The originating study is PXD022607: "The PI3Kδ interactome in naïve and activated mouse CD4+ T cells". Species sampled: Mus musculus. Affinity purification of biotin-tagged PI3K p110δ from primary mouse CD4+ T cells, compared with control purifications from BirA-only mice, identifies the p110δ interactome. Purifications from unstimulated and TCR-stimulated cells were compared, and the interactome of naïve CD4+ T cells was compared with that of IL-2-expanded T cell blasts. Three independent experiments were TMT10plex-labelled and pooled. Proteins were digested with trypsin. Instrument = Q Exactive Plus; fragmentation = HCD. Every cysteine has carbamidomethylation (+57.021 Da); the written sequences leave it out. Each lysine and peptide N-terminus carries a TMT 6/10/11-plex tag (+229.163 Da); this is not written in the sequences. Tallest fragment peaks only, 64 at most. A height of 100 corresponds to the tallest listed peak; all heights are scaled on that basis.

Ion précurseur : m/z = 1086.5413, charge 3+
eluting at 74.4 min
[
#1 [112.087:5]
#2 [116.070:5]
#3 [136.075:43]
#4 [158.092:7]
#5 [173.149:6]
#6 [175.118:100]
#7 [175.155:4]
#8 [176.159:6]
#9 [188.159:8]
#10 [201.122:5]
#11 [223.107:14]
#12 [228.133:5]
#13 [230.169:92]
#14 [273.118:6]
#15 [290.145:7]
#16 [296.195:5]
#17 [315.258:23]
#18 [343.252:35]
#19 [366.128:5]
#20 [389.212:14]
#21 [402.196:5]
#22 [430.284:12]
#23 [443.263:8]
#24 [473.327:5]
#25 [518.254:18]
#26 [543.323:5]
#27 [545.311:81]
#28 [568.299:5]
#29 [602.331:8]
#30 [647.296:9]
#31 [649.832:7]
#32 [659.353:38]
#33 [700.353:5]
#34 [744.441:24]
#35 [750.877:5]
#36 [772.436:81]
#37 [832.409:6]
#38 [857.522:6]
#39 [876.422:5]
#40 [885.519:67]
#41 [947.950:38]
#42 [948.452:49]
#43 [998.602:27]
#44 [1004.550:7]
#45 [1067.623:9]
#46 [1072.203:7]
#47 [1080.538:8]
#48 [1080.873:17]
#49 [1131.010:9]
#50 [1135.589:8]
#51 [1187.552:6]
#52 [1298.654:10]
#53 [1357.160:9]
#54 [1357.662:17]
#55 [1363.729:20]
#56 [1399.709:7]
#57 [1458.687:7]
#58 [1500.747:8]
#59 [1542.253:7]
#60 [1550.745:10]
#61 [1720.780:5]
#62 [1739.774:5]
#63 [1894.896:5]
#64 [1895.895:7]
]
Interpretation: LSDGGLLLSYDGSSYTTYMKEEVDR
How sure: near certain, 99%
PTMs: only the fixed ones | Calculated mass: 3256.6215 Da | Precursor error: -6.0 ppm | Matched intensity: 89% | Bonds covered: 20 of 24 | Protein's organism: Mus musculus | Precursor neutral mass: 3256.602 Da
Peak identities: y1 175.118; y2 290.145; y3 389.212; y4 518.254; y5 647.296; y6 1004.550; y7 1135.589; y7^2 568.299; y8 1298.654; y8^2 649.832; y9 1399.709; y9^2 700.353; y10 1500.747; y10^2 750.877; y11^2 832.409; y14 1894.896; y14^2 947.950; y22^2 1357.160; b1 343.252; b2 430.284; b3 545.311; b4 602.331; b5 659.353; b6 772.436; b7 885.519; b8 998.602; b11 1363.729; b24^2 1542.253; y1-NH3 158.092; y2-NH3 273.118; b9-H2O 1067.623; a1 315.258; a6 744.441; a7 857.522; p-H2O^3 1080.538; p-NH3^3 1080.873; internal LS 201.122; internal GGL 228.133; internal SYD 366.128; immonium R-NH3 112.087; immonium Y 136.075; intact tag 230.169; y14^2+i 948.452; y22^2+i 1357.662; y14+i 1895.895